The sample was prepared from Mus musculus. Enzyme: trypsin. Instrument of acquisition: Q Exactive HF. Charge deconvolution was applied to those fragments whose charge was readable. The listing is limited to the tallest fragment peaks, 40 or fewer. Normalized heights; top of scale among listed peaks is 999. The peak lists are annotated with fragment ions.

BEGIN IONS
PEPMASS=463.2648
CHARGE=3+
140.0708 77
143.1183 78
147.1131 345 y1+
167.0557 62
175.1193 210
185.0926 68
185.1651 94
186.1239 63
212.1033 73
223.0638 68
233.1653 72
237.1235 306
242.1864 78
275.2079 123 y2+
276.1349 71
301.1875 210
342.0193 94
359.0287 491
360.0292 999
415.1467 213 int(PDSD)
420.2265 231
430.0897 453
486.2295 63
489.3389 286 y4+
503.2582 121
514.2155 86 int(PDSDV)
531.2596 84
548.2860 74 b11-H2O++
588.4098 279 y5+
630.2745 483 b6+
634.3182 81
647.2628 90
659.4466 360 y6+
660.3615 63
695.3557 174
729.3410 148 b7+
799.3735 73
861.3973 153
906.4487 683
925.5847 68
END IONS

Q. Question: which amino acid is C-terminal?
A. K, lysine.

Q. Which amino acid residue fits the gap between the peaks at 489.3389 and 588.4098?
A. A gap of 99.0709 fits valine (V), residue mass 99.0684.

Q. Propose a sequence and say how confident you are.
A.
  KSPDSDVAVTLKK: 99%

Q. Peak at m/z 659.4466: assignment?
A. m/z 659.4466 is labelled y6+, which refers to the last 6 residues (AVTLKK), charge 1+.